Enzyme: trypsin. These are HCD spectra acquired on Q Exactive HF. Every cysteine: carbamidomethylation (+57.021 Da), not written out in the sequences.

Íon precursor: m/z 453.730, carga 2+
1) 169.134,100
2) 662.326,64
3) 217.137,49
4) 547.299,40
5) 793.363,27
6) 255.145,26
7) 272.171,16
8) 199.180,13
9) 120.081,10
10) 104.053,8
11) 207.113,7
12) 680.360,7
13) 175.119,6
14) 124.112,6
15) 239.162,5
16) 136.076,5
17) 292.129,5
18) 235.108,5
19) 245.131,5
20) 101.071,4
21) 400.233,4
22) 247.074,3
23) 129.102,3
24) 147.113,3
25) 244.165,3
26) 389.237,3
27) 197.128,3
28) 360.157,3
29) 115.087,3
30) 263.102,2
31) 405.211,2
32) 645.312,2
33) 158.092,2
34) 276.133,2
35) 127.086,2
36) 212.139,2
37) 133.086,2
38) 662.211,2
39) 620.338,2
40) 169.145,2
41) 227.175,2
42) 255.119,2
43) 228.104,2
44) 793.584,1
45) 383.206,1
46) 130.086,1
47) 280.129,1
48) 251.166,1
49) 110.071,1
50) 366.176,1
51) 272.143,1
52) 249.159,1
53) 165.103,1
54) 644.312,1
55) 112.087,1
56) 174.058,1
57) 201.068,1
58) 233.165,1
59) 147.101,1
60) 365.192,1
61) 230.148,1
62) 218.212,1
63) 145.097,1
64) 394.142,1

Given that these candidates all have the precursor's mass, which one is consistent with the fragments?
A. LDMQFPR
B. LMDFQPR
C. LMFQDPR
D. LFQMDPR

B, that is, LMDFQPR.

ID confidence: almost certain, 99%
Peak assignments: 101.071 [immonium Q], 104.053 [immonium M], 112.087 [immonium R-NH3], 120.081 [immonium F], 158.092 [y1-NH3], 175.119 [y1], 217.137 [a2], 235.108 [internal-DF-CO], 245.131 [b2], 247.074 [internal-MD], 255.145 [y2-NH3], 263.102 [internal-DF], 272.171 [y2], 276.133 [internal-FQ], 360.157 [b3], 383.206 [y3-NH3], 394.142 [internal-MDF], 400.233 [y3], 547.299 [y4], 644.312 [y5-H2O], 662.326 [y5], 793.363 [y6]